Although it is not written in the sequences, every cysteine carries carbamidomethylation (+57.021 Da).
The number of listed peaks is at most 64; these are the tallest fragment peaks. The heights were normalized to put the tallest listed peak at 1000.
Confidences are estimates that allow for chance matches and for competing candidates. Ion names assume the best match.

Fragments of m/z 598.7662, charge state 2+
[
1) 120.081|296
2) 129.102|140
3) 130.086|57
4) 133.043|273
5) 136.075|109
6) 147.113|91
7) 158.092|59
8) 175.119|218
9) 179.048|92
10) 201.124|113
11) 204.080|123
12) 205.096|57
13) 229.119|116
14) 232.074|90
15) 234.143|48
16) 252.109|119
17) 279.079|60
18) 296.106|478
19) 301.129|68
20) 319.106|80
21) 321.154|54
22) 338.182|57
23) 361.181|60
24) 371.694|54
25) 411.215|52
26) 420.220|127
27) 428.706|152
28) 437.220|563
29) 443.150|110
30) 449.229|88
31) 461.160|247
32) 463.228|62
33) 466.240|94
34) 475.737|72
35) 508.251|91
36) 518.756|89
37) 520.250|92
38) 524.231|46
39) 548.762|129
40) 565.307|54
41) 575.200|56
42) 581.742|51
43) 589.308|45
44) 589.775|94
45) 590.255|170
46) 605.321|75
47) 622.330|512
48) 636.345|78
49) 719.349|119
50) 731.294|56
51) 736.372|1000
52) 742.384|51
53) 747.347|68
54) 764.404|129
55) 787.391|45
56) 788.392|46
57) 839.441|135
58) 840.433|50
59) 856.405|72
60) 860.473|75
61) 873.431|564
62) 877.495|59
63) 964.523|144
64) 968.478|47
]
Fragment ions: y1 (175.12), y2 (338.18), y3 (466.24), y4 (565.31), y5 (622.33), y6 (736.37), y7 (873.43), y7²⁺ (437.22), y8²⁺ (518.76), b3 (461.16), b4 (575.20), b6 (731.29), y1-NH3 (158.09), y2-NH3 (321.15), y6-NH3 (719.35), y7-NH3 (856.41), y7-NH3²⁺ (428.71), b3-H2O (443.15), a1 (133.04), a2 (296.11), parent-NH3²⁺ (590.26), internal HN (252.11), internal YH (301.13), Imm-Y (136.08)
Best match: CYHNGVQYR, 99%
Mods: only the fixed ones
Molecular formula: C51H73N17O15S
Monoisotopic mass: 1195.5193 Da
Error: -1.2 ppm
Protein match: Thrombospondin-1 (THBS1, P07996)
Position in protein: 318-326
Organism: Homo sapiens

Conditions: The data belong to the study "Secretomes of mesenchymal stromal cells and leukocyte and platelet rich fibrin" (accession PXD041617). organism=Homo sapiens. Conditioned media (48 h supplement-free culture or L-PRF), 3 kDa ultrafiltration, BCA assay, 10 µg protein trypsin digested; 0.5 µg peptides on Ultimate 3000 nano-LC with Orbitrap Exploris 480, label-free quantitation. Sample conditions: material: L-PRF conditioned medium; extract: conditioned medium, 3 kDa ultrafiltration. The protein sample was treated with trypsin for digestion. Spectra were acquired by HCD fragmentation.